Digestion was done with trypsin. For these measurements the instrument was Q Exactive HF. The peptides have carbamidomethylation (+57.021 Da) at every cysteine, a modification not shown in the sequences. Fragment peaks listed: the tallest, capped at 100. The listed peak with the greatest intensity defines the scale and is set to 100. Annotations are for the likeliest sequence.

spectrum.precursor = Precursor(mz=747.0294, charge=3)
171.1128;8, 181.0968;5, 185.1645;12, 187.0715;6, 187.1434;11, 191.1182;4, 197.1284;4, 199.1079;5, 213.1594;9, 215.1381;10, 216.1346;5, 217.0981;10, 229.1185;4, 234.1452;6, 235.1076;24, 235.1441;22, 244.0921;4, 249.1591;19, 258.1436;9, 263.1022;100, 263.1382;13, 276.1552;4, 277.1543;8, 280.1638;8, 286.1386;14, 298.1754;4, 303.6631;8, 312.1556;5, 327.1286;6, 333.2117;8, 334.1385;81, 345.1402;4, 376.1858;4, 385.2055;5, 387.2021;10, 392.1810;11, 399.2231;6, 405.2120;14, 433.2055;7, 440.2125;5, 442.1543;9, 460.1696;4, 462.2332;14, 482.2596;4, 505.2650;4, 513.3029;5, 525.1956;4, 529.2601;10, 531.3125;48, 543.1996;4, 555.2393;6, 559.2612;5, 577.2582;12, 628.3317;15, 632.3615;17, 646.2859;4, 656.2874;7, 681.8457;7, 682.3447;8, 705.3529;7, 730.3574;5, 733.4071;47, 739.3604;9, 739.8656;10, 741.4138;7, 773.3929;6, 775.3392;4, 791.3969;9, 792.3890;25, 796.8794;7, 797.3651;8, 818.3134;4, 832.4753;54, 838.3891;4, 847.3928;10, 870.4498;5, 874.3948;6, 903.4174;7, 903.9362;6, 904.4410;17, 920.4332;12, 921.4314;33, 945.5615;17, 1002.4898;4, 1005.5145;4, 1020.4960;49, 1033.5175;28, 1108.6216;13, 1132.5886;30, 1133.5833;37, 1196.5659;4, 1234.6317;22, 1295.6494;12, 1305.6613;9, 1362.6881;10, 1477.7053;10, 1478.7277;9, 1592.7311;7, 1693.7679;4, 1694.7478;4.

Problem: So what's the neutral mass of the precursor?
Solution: 2238.066 Da, found by subtracting 1.00728 from the m/z and multiplying the difference by 3.

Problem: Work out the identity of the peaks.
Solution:
276.1552	y2+ +EK
462.2332	y3+ +W
577.2582	y4+ +D
705.3529	y5+ +K
792.3890	y6+ +S
921.4314	y7+ +E
1020.4960	y8+ +V
1133.5833	y9+ +I
1234.6317	y10+ +T
1305.6613	y11+ +A
1362.6881	y12+ +G
681.8457	y12++
1477.7053	y13+ +N[+0.9840]
739.3604	y13++
1592.7311	y14+ +D
796.8794	y14++
1693.7679	y15+ +T
847.3928	y15++
903.9362	y16++ +L
263.1022	b2+ +FD
334.1385	b3+ +A
433.2055	b4+ +V
258.1436	y2-H2O+
903.4174	y7-H2O+
1002.4898	y8-H2O+
730.3574	y13-H2O++
838.3891	y15-H2O++
235.1076	a2+
405.2120	a4+
171.1128	AV internal
185.1645	VL-CO internal
187.0715	DA internal
187.1434	LT-CO internal
197.1284	LT-H2O internal
213.1594	VL internal
215.1381	LT internal
216.1346	SK internal
229.1185	VE internal
244.0921	N[+0.9840]GA internal
286.1386	DAV internal
345.1402	N[+0.9840]GAT internal
399.2231	DAVL internal
682.3447	y12++ iso1
739.8656	y13++ iso1

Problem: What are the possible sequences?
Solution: FDAVLTDN[+0.9840]GATIVESKDWEK, probability 0.99

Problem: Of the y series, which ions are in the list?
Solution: y2, y3, y4, y5, y6, y7, y8, y9, y10, y11, y12, y13, y14, y15 and y16.

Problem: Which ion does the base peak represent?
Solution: Peak at m/z 263.1022, assigned b2+: the first 2 residues (FD), charge 1+.

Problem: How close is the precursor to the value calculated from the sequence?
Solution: The error is -1.3 ppm, given a calculated m/z of 747.0303.

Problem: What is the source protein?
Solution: Small ribosomal subunit protein bS6 (rpsF, Q8DSD7), residues 26 to 45.